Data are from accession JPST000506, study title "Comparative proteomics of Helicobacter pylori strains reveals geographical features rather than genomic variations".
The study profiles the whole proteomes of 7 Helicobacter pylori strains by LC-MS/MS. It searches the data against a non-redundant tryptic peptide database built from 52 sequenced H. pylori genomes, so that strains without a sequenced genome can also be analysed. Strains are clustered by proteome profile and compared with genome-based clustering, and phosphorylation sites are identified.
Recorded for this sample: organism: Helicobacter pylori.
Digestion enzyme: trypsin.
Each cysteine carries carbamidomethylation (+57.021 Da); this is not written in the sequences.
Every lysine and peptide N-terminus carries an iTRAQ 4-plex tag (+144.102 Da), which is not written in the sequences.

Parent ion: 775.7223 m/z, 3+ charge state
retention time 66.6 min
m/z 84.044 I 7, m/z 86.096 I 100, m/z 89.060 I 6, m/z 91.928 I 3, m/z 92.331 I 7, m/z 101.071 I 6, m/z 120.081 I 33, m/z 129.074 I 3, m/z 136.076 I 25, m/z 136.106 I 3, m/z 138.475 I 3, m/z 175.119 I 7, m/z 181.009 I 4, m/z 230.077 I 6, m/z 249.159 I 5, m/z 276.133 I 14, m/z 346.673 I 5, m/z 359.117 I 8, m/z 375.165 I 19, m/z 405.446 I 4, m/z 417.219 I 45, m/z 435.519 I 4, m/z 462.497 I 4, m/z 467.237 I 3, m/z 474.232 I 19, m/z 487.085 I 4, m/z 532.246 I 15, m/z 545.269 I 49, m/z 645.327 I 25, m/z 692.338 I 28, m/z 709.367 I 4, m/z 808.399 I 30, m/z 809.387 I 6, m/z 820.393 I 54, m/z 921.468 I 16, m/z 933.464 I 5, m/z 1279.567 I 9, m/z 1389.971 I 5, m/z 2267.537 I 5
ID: DDVAFQIINDELYLDGNAR (99%)
Modified residues: only the fixed ones; Molecular formula: C99[13C]3H157N26[15N]O35; Calculated monoisotopic mass: 2324.1406 Da; Cleavages seen: 13 of 18; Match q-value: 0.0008; Measured neutral mass: 2324.145 Da
Assignments:
84.04  imm E-H2O
86.10  imm L/I
101.07  imm Q
120.08  imm F
136.08  imm Y
175.12  y1
230.08  internal-ND
276.13  internal-FQ
359.12  internal-NDE
375.17  b2
417.22  y4
474.23  b3
532.25  y5
545.27  b4
645.33  y6
692.34  b5
808.40  y7
820.39  b6
921.47  y8
933.46  b7
1279.57  y11